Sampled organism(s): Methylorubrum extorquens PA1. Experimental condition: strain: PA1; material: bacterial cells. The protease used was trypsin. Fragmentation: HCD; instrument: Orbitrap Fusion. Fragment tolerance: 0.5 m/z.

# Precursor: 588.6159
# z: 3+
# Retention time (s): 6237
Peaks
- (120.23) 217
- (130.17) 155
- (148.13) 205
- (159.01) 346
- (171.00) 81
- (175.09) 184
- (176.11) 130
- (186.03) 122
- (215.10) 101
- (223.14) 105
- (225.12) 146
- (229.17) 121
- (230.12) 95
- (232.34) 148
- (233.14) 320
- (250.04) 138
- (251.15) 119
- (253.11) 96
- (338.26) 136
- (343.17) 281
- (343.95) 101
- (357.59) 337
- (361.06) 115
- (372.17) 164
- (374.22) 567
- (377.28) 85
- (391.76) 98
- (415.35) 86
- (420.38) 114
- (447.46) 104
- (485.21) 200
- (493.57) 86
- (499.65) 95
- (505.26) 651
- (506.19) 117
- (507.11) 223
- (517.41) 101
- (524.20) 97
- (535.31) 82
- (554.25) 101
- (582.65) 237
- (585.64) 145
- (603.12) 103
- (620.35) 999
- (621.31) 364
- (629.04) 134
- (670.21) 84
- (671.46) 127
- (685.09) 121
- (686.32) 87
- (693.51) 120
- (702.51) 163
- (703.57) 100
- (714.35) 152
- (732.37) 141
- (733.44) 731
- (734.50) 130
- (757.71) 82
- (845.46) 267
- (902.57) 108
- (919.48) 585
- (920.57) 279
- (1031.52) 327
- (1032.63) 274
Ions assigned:
175.09  y1+ +R
374.22  y3+ +AQ
505.26  y4+ +M
620.35  y5+ +D
733.44  y6+ +I
919.48  y7+ +W
585.64  y9++ +HL
629.04  y10++ +S
702.51  y11++ +F
233.14  b2+ +(fo)-FG
732.37  b6+
845.46  b7+ +L
1031.52  b8+ +W
215.10  b2-H2O+
343.17  b3-H2O+
714.35  b6-H2O+
148.13  a1+
120.23  imm. F
159.01  imm. W
506.19  y4+ isotope
621.31  y5+ isotope
734.50  y6+ isotope
920.57  y7+ isotope
Top candidate: (fo)-FGQFSHLWIDMAQR
ID confidence: 55%
Neutral mass: 1762.826 Da